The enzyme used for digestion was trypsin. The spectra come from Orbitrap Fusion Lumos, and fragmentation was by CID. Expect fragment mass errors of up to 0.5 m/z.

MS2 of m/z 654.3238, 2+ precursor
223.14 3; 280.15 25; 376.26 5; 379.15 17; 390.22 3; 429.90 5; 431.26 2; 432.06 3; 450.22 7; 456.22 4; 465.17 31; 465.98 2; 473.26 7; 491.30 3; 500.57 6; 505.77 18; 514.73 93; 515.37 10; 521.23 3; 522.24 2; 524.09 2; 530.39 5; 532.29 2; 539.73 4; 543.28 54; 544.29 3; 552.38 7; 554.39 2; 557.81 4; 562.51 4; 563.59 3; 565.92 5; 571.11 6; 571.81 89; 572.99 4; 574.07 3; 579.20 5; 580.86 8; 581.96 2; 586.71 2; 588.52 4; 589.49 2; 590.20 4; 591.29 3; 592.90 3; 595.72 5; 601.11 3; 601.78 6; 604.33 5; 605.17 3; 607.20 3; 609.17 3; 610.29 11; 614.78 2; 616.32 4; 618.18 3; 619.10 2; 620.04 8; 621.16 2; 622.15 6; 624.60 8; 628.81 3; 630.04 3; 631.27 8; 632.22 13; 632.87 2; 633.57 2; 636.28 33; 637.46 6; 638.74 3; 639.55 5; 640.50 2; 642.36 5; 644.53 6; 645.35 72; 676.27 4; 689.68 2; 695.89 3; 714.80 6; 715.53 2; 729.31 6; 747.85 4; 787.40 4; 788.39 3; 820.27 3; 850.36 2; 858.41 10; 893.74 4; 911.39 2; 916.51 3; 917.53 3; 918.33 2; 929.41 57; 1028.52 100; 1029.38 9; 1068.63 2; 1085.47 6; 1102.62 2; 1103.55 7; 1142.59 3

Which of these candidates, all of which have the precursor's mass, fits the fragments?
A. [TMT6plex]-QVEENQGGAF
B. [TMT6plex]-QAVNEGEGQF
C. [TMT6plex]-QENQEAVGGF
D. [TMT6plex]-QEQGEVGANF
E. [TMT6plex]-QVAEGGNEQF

[TMT6plex]-QENQEAVGGF, choice C. The b and y ion matches total 4 for A, 2 for B, 12 for C, 4 for D and 2 for E.

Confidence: confident
Labelled peaks: 223.14 -> y(2)+, 280.15 -> y(3)+, 379.15 -> y(4)+, 450.22 -> y(5)+, 579.20 -> y(6)+, 645.35 -> precursor-H2O++, 729.31 -> b(4)+, 858.41 -> b(5)+, 911.39 -> b(6)-H2O+, 929.41 -> b(6)+, 1028.52 -> b(7)+, 1029.38 -> b(7)+ iso1, 1085.47 -> b(8)+, 1142.59 -> b(9)+